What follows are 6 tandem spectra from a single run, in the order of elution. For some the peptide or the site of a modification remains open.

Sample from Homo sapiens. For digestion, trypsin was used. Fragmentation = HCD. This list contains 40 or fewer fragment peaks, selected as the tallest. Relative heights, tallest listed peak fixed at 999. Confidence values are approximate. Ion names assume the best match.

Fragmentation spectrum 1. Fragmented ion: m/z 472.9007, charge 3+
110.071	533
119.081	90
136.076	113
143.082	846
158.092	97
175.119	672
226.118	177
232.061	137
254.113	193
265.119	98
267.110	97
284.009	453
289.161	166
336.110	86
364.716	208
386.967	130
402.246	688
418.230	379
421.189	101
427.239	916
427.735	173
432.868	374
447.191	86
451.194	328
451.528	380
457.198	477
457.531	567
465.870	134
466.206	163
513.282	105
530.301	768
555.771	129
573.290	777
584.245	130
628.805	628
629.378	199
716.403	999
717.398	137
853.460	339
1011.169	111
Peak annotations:
- 110.071: Imm-H
- 136.076: Imm-Y
- 158.092: y1-NH3
- 175.119: y1
- 254.113: b2-H2O
- 267.110: int. EH
- 289.161: y2
- 402.246: y3
- 418.230: y7-H2O²⁺
- 427.239: y7²⁺
- 513.282: y4-NH3
- 530.301: y4
- 555.771: b9-H2O²⁺
- 573.290: y9²⁺
- 628.805: y10-NH3²⁺
- 629.378: y5
- 716.403: y6
- 853.460: y7
Top candidate: (ac)-TQYEHSVQINR
Conf.: 99%
Mods: acetylation on the N-terminus; Calculated mass: 1415.6793 Da; Explained intensity: 59%; Stretches of unproven order: T1-Q2, Y3-E4

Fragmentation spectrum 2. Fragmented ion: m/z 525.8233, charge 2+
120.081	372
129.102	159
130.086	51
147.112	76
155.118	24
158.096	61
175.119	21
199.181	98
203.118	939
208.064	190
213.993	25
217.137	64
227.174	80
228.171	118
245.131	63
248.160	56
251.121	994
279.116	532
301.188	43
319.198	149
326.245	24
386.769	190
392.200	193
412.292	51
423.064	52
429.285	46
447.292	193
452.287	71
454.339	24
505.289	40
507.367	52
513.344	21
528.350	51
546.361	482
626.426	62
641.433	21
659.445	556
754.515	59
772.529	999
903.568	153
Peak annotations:
- 120.081: Imm-F
- 129.102: y1-H2O
- 130.086: y1-NH3
- 147.112: y1
- 199.181: int. LI-CO
- 217.137: int. ML-CO
- 227.174: int. LI
- 228.171: int. VK
- 245.131: int. ML
- 248.160: y2
- 251.121: a2
- 279.116: b2
- 301.188: y3-H2O
- 319.198: y3
- 326.245: int. LIV
- 386.769: y7²⁺
- 392.200: b3
- 412.292: int. IVKA
- 429.285: y4-H2O
- 447.292: y4
- 452.287: y8²⁺
- 454.339: int. LIVK
- 505.289: b4
- 528.350: y5-H2O
- 546.361: y5
- 641.433: y6-H2O
- 659.445: y6
- 754.515: y7-H2O
- 772.529: y7
- 903.568: y8
Top candidate: FMLIVKATK
Conf.: 99%
Mods: none; Calculated mass: 1049.6307 Da; Explained intensity: 81%; Stretches of unproven order: none

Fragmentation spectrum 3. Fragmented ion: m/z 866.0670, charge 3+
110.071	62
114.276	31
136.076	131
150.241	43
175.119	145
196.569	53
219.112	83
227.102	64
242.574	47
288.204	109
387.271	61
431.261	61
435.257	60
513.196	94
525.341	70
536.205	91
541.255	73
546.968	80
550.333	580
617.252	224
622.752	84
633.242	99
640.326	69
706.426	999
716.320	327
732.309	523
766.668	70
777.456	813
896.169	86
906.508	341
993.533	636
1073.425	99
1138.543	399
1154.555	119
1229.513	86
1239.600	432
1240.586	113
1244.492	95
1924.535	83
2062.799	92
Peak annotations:
- 110.071: Imm-H
- 136.076: Imm-Y
- 175.119: y1
- 227.102: int. PE
- 288.204: y2
- 387.271: y3
- 550.333: y4
- 617.252: b5
- 706.426: y6
- 716.320: b6
- 777.456: y7
- 906.508: y8
- 993.533: y9
Top candidate: YNAHMVPEDGN(deam)LTC(cam)SEAGVYVLR
Conf.: 95%
Mods: deamidation on N11 and carbamidomethylation on C14; Calculated mass: 2595.1734 Da; Explained intensity: 58%; Stretches of unproven order: Y1-M5, P7-C14, G18-V19

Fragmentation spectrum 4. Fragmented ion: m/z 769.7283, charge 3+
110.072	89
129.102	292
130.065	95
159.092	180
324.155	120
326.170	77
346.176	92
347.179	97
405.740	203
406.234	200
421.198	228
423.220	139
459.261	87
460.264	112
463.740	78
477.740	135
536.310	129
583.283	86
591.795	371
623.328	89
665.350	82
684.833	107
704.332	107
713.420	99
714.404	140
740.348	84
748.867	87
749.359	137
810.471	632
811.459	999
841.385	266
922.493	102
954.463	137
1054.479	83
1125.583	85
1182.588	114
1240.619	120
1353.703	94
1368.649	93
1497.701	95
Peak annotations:
- 110.072: Imm-H
- 129.102: y1-H2O
- 159.092: Imm-W
- 324.155: int. Q(deam)PP
- 326.170: int. PEV
- 405.740: y7²⁺
- 421.198: b7²⁺
- 423.220: int. PPEV
- 477.740: b8²⁺
- 536.310: int. PPEVI
- 583.283: b10-NH3²⁺
- 591.795: b10²⁺
- 684.833: b11²⁺
- 704.332: b6
- 713.420: y6
- 740.348: b12-H2O²⁺
- 749.359: b12²⁺
- 810.471: y7
- 841.385: b7
- 922.493: y8-NH3
- 954.463: b8
- 1125.583: y9
- 1182.588: b10
- 1240.619: y10
- 1353.703: y11
- 1368.649: b11
- 1497.701: b12
Top candidate: KTMDIDHILDWQ(deam)PPEVIQK
Conf.: 80%
Other possibilities: KTMDIDHILDWQPPEVIQ(deam)K (prob. 10%)

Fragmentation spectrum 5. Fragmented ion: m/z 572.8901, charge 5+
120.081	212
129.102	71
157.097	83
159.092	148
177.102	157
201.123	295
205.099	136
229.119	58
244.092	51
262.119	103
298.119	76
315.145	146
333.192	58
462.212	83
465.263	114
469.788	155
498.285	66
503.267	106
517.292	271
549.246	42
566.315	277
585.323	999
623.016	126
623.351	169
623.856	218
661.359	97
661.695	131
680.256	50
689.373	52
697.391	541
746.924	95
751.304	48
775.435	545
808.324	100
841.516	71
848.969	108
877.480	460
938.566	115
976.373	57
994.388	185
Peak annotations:
- 120.081: Imm-F
- 129.102: int. GV-CO
- 157.097: int. GV
- 159.092: Imm-W
- 177.102: int. GF-CO
- 201.123: int. DI-CO
- 205.099: int. GF
- 229.119: int. DI
- 244.092: int. DGA
- 262.119: int. GFG
- 298.119: b2-NH3
- 315.145: b2
- 462.212: b3
- 465.263: y11³⁺
- 498.285: y12³⁺
- 503.267: y8²⁺
- 517.292: y13³⁺
- 549.246: b4
- 566.315: y14³⁺
- 585.323: y15³⁺
- 623.016: y16³⁺
- 623.351: y16³⁺ 13C
- 623.856: y10²⁺
- 661.359: y17³⁺
- 661.695: y17³⁺ 13C
- 697.391: y11²⁺
- 746.924: y12²⁺
- 751.304: b6
- 775.435: y13²⁺
- 808.324: b7
- 848.969: y14²⁺
- 877.480: y15²⁺
- 976.373: b9-H2O
- 994.388: b9
Top candidate: WQFSSDGADIGFGVFLKTKMGERQR
Conf.: 99%
Mods: none; Calculated mass: 2859.4126 Da; Explained intensity: 93%; Stretches of unproven order: W1-Q2, S5-D6, L16-K17, T18-R25

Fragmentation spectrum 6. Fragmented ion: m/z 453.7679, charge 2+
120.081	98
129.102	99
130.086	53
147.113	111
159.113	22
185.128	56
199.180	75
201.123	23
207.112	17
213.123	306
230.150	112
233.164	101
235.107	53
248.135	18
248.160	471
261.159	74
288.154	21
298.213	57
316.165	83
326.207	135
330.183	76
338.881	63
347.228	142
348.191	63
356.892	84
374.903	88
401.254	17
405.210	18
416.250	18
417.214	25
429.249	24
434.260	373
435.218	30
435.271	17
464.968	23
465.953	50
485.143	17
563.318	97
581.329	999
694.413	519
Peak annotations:
- 120.081: Imm-F
- 129.102: y1-H2O
- 130.086: y1-NH3
- 147.113: y1
- 185.128: a2
- 201.123: int. VT
- 207.112: int. FS-CO
- 213.123: b2
- 230.150: y2-H2O
- 233.164: int. LF-CO
- 235.107: int. FS
- 248.160: y2
- 261.159: int. LF
- 288.154: int. SVT
- 298.213: a3
- 326.207: b3
- 330.183: int. LFS-H2O
- 347.228: y3
- 348.191: int. LFS
- 416.250: y4-H2O
- 434.260: y4
- 563.318: y5-H2O
- 581.329: y5
- 694.413: y6
Top candidate: (ac)-GLLFSVTK
Conf.: 99%
Mods: acetylation on the N-terminus; Calculated mass: 905.5222 Da; Explained intensity: 86%; Stretches of unproven order: G1-L2